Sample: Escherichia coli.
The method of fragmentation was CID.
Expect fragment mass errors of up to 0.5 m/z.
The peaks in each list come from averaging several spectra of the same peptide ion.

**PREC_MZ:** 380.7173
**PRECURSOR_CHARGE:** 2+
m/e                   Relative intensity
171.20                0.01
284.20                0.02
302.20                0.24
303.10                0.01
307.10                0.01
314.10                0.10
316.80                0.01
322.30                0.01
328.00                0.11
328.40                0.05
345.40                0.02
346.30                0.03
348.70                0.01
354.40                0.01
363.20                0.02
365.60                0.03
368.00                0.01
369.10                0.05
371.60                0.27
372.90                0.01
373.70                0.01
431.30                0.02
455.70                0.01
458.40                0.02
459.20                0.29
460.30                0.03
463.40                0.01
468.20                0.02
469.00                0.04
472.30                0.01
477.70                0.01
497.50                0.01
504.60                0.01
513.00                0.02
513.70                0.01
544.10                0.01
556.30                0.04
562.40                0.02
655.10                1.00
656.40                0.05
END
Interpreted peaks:
  302.20 y3
  346.30 b3
  459.20 b4
  556.30 b5
  655.10 b6
  328.00 b3-H2O
  431.30 a4
  371.60 p-H2O(2+)
  460.30 b4 M+1
Peptide candidates:
1. VVM[Oxidation]IPVS | 0.98
Modified residues: oxidation on M3
Elemental formula: C34H61N7O10S
Calculated mass: 759.4201 Da
Explained intensity: 76%
Source protein: Glutathione S-transferase GstB (gstB, P0ACA7)
Protein positions: 202-208
Order not fixed by the main ion series: V1-M3